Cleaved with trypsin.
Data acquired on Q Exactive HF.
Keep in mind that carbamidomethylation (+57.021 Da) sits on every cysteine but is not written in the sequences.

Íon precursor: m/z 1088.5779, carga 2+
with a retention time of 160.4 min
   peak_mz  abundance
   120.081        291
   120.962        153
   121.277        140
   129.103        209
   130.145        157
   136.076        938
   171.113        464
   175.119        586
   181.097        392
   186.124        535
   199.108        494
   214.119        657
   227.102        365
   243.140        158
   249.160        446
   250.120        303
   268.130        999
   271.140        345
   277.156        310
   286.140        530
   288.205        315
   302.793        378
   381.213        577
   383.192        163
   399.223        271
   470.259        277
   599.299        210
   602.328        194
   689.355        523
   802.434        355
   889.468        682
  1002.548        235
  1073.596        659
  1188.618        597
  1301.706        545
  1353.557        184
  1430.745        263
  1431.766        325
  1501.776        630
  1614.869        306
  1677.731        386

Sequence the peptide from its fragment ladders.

Precursor m/z = 1088.5779, charge = 2+, neutral mass = 2175.141 Da.

y series from the C-terminal end, starting value H2O + H+ (19.018):
y1 175.119: +156.101 = R
y2 288.205: +113.086 = L/I
y 602.328: +314.123 = a gap that may be Q + W (this step gives no order)
y 689.355: +87.027 = S
y 802.434: +113.079 = L/I
y 889.468: +87.034 = S
y 1002.548: +113.080 = L/I
y 1073.596: +71.048 = A
y 1188.618: +115.022 = D
y 1301.706: +113.088 = L/I
y 1430.745: +129.039 = E
y 1501.776: +71.031 = A
y 1614.869: +113.093 = L/I
Delta mass, final y ion to intact peptide (MH+): 561.28 = residues not identified by this step

So far the sequence reads <561.28>LAELDALSLS<314.123>LR, with masses in place of the unread parts. L = Leu or Ile.

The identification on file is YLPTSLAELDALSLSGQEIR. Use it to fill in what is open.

Gap 561.28 -> YLPTS (561.280)
Gap 314.123 -> GQE (314.123)
Peptide mass: 2175.142 Da (calculated).

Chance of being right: 0.99
Assignments:
| m/z | ion |
|---|---|
| 136.08 | immonium Y |
| 171.11 | int PT-CO |
| 175.12 | y1 |
| 181.10 | int PT-H2O |
| 199.11 | int PT |
| 249.16 | a2 |
| 268.13 | int PTS-H2O |
| 277.16 | b2 |
| 286.14 | int PTS |
| 288.21 | y2 |
| 399.22 | int LPTS |
| 470.26 | int PTSLA |
| 599.30 | int PTSLAE |
| 602.33 | y5 |
| 689.36 | y6 |
| 802.43 | y7 |
| 889.47 | y8 |
| 1002.55 | y9 |
| 1073.60 | y10 |
| 1188.62 | y11 |
| 1301.71 | y12 |
| 1430.75 | y13 |
| 1501.78 | y14 |
| 1614.87 | y15 |